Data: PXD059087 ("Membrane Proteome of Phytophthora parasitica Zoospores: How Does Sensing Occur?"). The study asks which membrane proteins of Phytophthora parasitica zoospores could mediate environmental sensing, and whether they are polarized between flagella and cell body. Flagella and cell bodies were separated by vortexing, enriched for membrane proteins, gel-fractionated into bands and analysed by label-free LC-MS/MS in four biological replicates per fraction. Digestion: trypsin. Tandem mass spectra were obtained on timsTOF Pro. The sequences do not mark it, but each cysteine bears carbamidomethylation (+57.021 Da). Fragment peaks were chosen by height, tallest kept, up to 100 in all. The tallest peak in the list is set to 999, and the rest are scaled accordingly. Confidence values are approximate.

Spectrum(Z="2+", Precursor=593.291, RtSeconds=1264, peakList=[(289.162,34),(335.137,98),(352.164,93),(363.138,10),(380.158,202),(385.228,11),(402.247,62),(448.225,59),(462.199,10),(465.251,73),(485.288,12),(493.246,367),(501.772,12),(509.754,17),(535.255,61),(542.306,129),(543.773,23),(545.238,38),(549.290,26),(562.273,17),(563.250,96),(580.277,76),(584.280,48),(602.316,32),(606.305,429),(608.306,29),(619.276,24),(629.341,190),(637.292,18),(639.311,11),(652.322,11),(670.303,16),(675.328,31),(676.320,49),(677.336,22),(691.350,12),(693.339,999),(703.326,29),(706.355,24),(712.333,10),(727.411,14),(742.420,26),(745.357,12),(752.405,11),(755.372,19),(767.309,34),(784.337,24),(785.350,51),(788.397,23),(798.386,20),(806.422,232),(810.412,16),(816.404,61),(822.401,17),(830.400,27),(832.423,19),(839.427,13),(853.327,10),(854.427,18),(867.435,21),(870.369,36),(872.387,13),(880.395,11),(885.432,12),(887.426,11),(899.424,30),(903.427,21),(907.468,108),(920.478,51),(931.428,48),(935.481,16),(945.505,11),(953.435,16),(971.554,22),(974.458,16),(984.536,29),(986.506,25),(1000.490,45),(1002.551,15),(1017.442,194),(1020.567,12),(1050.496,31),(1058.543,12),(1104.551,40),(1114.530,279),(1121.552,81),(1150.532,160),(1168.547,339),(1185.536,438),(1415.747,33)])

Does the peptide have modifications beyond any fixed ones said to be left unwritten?
Yes. Modification list: cyclisation to pyroglutamate on the N-terminus and oxidation on M8.

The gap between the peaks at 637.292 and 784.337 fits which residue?
Delta = 147.045; match: methionine (M) with oxidation (residue mass 147.035).

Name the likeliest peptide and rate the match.
#1 [Gln->pyro-Glu]-QGPNLSGM[Oxidation]INR 99%

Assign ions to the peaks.
289.162 (y2) | 402.247 (y3) | 549.290 (y4) | 606.305 (y5) | 693.339 (y6) | 806.422 (y7) | 920.478 (y8) | 380.158 (b4) | 493.246 (b5) | 580.277 (b6) | 637.292 (b7) | 784.337 (b8) | 385.228 (y3-NH3) | 485.288 (y4-CH4SO) | 542.306 (y5-CH4SO) | 629.341 (y6-CH4SO) | 675.328 (y6-H2O) | 676.320 (y6-NH3) | 742.420 (y7-CH4SO) | 788.397 (y7-H2O) | 903.427 (y8-NH3) | 1000.490 (y9-NH3) | 363.138 (b4-NH3) | 562.273 (b6-H2O) | 563.250 (b6-NH3) | 619.276 (b7-H2O) | 767.309 (b8-NH3) | 880.395 (b9-NH3) | 352.164 (a4) | 465.251 (a5) | 584.280 (precursor-H2O 2+)

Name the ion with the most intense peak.
That's y6 at m/z 693.339, in other words the last 6 residues (SGMINR), charge 1+.

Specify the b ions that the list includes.
b4, b5, b6, b7 and b8.